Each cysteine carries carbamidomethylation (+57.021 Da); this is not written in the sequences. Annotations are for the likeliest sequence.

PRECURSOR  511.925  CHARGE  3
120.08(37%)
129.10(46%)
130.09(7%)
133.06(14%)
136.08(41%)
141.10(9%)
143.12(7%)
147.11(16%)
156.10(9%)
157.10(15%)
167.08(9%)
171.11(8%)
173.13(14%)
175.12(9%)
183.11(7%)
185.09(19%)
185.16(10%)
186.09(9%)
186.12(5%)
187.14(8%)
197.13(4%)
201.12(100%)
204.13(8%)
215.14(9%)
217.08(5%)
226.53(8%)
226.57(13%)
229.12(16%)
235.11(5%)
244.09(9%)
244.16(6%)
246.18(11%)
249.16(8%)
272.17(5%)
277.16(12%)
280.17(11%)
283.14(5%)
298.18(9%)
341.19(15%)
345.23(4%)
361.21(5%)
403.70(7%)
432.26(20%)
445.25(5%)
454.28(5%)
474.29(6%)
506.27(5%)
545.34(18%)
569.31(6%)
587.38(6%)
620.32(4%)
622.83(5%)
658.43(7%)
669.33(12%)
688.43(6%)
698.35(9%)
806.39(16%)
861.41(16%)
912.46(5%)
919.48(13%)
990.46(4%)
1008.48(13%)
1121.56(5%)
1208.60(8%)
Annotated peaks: 120.08: F immonium, 129.10: y1-H2O, 130.09: y1-NH3, 136.08: Y immonium, 147.11: y1, 157.10: internal PS-CO, 167.08: internal PS-H2O, 185.09: internal PS, 186.12: y2-H2O, 201.12: a2, 204.13: y2, 229.12: b2, 298.18: a3, 341.19: y3, 445.25: internal PSLF, 454.28: y4, 569.31: y5, 698.35: y6, 861.41: y7, 990.46: y8-H2O, 1008.48: y8, 1121.56: y9, 1208.60: y10
Hits:
#1 DIPSLFYEDIHGK (confidence 99%)
Modified residues: none
Elemental formula: C71H104N16O22
Monoisotopic mass: 1532.7511 Da
Bond coverage: 11 of 12
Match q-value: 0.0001
Source protein: RND superfamily exporter (Ferpe_1943, H9UEP9)
Organism: Fervidobacterium pennivorans
Residues whose order the peaks leave open: D1-I2
Looks chimeric with: LGVETIIHYSFPR [z=3] - 171.11: b2, 175.12: y1, 272.17: y2, 506.27: y4, 669.33: y5, 806.39: y6, 919.48: y7

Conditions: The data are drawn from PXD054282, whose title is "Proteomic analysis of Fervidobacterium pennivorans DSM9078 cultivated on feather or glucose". In terms of species, the sample is from Fervidobacterium pennivorans DSM 9078. The sample: strain: DSM 9078; genome: CP003260. Peptides were generated by digestion with trypsin. Run on Orbitrap Exploris 480.